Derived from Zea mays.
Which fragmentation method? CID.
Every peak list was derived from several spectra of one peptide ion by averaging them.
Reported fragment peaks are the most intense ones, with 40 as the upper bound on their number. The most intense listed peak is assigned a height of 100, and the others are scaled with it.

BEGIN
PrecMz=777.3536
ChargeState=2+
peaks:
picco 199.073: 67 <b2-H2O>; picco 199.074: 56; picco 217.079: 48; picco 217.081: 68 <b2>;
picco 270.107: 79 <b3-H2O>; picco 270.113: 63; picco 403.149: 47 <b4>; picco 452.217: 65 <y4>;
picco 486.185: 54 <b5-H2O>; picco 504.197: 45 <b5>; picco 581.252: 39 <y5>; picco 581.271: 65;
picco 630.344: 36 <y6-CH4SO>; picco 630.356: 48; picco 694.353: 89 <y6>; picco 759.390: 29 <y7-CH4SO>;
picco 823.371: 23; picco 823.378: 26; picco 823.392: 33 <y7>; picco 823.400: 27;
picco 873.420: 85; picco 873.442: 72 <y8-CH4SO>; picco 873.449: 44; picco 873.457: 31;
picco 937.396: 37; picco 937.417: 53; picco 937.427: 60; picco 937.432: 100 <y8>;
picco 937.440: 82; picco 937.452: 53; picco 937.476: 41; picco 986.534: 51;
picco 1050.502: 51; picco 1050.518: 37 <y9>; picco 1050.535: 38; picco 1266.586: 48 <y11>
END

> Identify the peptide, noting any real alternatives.
DTADTINELESM(ox)AK
Confidence: 0.99